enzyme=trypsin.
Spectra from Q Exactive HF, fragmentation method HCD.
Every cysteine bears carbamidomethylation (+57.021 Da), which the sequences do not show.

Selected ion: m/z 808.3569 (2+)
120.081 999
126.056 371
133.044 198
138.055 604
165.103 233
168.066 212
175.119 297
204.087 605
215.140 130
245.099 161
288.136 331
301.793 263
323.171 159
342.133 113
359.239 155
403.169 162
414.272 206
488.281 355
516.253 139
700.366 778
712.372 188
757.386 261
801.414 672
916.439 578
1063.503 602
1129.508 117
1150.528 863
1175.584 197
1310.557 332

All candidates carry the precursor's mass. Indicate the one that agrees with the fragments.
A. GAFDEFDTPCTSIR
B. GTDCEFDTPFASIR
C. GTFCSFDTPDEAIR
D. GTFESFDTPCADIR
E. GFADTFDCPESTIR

Answer: C, GTFCSFDTPDEAIR. Matches (b and y ions) = 1 for A, 1 for B, 9 for C, 2 for D and 1 for E.

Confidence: very high, 99%
Fragment annotation: [(120.081, "Imm-F"), (133.044, "Imm-C(cam)"), (175.119, "y1"), (288.136, "b3-H2O"), (359.239, "y3"), (488.281, "y4"), (700.366, "y6"), (801.414, "y7"), (916.439, "y8"), (1063.503, "y9"), (1150.528, "y10"), (1310.557, "y11")]